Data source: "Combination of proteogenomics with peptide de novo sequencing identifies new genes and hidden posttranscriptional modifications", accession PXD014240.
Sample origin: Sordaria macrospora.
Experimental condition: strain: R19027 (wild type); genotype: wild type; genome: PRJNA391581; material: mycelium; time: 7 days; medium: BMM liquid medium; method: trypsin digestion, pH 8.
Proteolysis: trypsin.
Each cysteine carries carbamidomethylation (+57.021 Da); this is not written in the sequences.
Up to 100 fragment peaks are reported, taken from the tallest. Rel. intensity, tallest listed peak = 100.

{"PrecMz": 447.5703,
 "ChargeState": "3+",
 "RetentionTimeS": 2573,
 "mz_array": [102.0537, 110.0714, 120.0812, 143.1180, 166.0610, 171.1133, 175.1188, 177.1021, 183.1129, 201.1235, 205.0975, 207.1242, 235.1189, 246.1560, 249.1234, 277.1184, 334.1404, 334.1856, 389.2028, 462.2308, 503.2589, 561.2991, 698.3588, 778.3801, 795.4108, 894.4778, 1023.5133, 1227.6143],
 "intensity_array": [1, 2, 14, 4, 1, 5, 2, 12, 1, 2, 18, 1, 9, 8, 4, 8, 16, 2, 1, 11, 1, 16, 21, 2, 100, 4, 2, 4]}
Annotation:
795.4108 y_7
698.3588 y_6
205.0975 int GF
334.1404 int GFE
561.2991 y_5
120.0812 imm. F
177.1021 int GF-28
462.2308 y_4
235.1189 int PH
277.1184 int FE
246.1560 y_2
171.1133 b_2
249.1234 int FE-28
894.4778 y_8
143.1180 a_2
1227.6143 y_11
175.1188 y_1
334.1856 int VPH
1023.5133 y_9
110.0714 imm. H
778.3801 y_7-17
503.2589 y_9-18^2
207.1242 int PH-28
102.0537 imm. E
389.2028 y_7-18^2
Proposed peptide: LGFEVPHVSEAR
Estimated confidence: very high
Close rivals: none
Molecular formula: C60H93N17O18
Theoretical neutral mass: 1339.6884 Da
Mass error: +0.5 ppm
Intensity explained: 98%
Backbone bonds with an ion: 10 of 11
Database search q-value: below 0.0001
Species: Sordaria macrospora
Observed mass: 1339.689 Da
Order not fixed by the main ion series: S9-E10